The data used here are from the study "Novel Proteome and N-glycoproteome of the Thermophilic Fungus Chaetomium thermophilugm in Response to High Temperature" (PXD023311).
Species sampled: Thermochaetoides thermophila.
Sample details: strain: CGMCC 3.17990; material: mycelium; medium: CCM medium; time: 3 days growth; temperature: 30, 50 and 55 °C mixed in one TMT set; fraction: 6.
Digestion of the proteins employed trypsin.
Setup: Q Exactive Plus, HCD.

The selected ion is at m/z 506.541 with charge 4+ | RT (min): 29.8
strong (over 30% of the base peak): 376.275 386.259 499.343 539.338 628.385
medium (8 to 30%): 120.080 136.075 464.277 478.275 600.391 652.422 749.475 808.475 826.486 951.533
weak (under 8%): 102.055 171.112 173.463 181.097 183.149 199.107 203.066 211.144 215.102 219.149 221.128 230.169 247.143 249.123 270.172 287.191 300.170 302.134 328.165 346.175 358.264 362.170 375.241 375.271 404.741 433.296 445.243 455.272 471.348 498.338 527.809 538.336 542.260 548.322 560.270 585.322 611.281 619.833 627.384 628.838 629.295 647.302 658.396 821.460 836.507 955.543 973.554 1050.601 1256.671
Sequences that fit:
1. (tmt)-GVIEPTFVDSPLYK(tmt) (confidence 99%)
Molecular formula: C90[13C]8H153N17[15N]2O26
Calculated mass: 2022.1443 Da
Neutral mass: 2022.135 Da
Order not fixed by the main ion series: P5-T6
Explained peaks:
539.338,y2
628.385,b4
376.275,y1
499.343,b3
386.259,b2
136.075,immonium Y
120.080,immonium F
749.475,y4
652.422,y3
808.475,b6-H2O
826.486,b6
600.391,a4
951.533,y6
973.554,b7
230.169,cleaved tag
836.507,y5
358.264,a2
647.302,int PTFVDS
471.348,a3
560.270,int PTFVD
183.149,int PL-CO
181.097,int PT-H2O
375.241,y4 2+
102.055,immonium E
219.149,int FV-CO
270.172,y2 2+
328.165,int PTF-H2O
955.543,b7-H2O
199.107,int PT
171.112,int PT-CO
287.191,b1
346.175,int PTF
362.170,int FVD
203.066,int DS
247.143,int FV
1050.601,y7
302.134,int VDS
249.123,int TF
445.243,int PTFV
221.128,int TF-CO
211.144,int PL
1256.671,b10-H2O
215.102,int VD